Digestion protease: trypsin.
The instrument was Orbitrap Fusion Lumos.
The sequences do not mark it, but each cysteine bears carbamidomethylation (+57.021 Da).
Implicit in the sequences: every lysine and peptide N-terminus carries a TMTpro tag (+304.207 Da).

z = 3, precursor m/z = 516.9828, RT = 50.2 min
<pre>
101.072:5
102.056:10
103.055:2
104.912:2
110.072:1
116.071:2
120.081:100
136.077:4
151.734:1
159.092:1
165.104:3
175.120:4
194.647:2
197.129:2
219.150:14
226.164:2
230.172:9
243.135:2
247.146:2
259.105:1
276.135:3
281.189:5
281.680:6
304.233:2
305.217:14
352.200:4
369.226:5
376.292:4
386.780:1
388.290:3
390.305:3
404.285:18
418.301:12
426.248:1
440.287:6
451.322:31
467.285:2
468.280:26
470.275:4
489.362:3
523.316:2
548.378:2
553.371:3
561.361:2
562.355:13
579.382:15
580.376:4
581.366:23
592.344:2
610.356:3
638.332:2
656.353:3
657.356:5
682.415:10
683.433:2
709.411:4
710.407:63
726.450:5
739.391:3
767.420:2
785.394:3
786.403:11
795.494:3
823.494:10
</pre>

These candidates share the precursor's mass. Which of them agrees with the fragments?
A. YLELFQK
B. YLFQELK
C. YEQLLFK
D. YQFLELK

Selected: A, YLELFQK. b and y ions matched in the spectrum: 8 for A, 4 for B, 3 for C and 3 for D.

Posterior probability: 98%
Peak annotations: 101.072 (Imm-Q) | 102.056 (Imm-E) | 120.081 (Imm-F) | 136.077 (Imm-Y) | 226.164 (y1 2+) | 243.135 (int LE) | 276.135 (int FQ) | 281.680 (y2-NH3 2+) | 305.217 (cleaved tag) | 440.287 (a1) | 451.322 (y1) | 468.280 (b1) | 553.371 (a2) | 562.355 (y2-NH3) | 579.382 (y2) | 581.366 (b2) | 682.415 (a3) | 710.407 (b3) | 726.450 (y3) | 795.494 (a4) | 823.494 (b4)